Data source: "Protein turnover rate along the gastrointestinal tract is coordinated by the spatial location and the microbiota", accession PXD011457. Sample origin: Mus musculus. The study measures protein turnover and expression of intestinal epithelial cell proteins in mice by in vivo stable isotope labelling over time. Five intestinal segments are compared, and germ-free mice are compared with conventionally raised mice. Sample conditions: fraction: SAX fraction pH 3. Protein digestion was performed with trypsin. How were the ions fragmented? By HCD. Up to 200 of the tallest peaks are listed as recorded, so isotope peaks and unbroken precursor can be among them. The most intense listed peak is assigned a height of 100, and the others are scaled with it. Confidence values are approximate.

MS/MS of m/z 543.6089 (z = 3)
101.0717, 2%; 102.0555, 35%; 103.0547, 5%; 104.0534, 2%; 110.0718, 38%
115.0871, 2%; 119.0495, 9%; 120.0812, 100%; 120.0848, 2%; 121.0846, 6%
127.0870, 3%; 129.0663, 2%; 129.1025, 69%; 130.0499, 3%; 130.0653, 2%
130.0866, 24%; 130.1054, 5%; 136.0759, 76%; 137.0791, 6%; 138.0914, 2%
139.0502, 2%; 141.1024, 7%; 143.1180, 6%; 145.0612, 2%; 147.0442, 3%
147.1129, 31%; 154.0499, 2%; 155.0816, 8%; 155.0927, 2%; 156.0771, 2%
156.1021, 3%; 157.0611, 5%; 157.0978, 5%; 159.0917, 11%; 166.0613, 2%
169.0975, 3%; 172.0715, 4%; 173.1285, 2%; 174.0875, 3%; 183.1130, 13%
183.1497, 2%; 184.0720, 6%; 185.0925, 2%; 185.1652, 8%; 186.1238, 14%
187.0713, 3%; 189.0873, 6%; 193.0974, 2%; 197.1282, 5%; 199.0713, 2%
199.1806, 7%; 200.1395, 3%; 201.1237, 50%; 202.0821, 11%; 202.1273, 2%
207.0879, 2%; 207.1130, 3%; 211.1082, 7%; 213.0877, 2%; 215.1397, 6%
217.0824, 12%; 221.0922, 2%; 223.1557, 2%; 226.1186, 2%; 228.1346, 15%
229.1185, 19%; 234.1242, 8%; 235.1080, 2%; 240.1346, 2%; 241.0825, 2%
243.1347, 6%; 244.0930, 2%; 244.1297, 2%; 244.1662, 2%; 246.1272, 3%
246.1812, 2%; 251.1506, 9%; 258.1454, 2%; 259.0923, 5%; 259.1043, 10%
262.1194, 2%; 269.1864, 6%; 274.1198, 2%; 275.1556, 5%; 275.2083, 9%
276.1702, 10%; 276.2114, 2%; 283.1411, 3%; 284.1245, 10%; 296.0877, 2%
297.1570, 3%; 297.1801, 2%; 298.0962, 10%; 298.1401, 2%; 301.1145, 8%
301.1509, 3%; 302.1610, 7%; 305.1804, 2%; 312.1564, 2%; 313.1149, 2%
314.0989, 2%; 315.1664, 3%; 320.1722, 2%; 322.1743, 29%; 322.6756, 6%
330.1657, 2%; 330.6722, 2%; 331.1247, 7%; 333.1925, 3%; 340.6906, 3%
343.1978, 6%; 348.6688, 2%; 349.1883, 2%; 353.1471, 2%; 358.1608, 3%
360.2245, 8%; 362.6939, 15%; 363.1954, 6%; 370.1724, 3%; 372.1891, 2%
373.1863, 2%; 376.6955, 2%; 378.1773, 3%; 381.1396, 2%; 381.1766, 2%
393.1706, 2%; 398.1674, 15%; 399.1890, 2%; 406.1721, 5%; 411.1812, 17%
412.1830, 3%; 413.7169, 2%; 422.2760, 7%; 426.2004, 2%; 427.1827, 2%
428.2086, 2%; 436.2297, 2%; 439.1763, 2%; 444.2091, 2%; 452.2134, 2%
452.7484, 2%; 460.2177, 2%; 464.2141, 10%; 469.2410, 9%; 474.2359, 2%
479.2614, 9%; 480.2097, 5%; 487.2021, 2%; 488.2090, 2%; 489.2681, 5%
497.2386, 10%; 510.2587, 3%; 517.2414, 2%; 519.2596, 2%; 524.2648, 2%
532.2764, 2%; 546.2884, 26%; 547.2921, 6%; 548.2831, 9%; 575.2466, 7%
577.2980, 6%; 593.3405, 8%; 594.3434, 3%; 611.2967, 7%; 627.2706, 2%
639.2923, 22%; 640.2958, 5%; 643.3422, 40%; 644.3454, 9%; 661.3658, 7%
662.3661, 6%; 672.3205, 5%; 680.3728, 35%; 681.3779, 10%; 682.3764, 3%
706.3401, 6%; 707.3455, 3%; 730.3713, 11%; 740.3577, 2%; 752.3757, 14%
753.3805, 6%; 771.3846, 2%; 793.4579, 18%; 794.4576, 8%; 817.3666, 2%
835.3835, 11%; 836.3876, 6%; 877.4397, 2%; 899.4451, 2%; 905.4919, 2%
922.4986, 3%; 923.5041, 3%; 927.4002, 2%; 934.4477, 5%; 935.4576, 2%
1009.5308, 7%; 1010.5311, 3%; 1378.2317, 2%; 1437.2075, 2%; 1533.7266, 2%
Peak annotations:
102.0555,E immonium
110.0718,H immonium
120.0812,F immonium
121.0846,F immonium 13C
129.1025,y1-H2O
130.0866,y1-NH3
147.1129,y1
201.1237,a2
202.1273,a2 13C
211.1082,b2-H2O
229.1185,b2
240.1346,b4++
246.1812,y2
284.1245,internal PGE
301.1145,internal GEN
322.1743,y6++
322.6756,y6++ 13C
343.1978,y3-NH3
360.2245,y3
376.6955,b6++
398.1674,internal PGEN
411.1812,internal IHC[Carbamidomethyl]
412.1830,internal IHC[Carbamidomethyl] 13C
479.2614,b4
489.2681,y4
497.2386,internal PGENV
524.2648,internal LIHC[Carbamidomethyl]
546.2884,y5
547.2921,y5 13C
611.2967,a5
639.2923,b5
640.2958,b5 13C
643.3422,y6
644.3454,y6 13C
730.3713,y7
752.3757,b6
753.3805,b6 13C
877.4397,y8
899.4451,b7
Best candidate: DLIHC[Carbamidomethyl]LFSPGENVK
Assignment confidence: 0.99
PTMs: carbamidomethylation on C5
Precursor error: +1.3 ppm
Explained intensity: 46%
Bonds covered: 11 of 13
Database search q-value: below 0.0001
Taxon: Mus musculus
Neutral mass: 1627.805 Da
Order not fixed by the main ion series: D1-L2, I3-H4
Further peaks fit a co-eluting peptide: YGKDLEEVLNSELSGNFKK/4 at m/z 543.28, with b2 221.0922, y2 275.2083, b3 349.1883, y3 422.2760, b4 464.2141, b5 577.2980, y5 593.3405, y6 680.3728, b6 706.3401, y7 793.4579, b7 835.3835, y8 922.4986, b8 934.4477, y9 1009.5308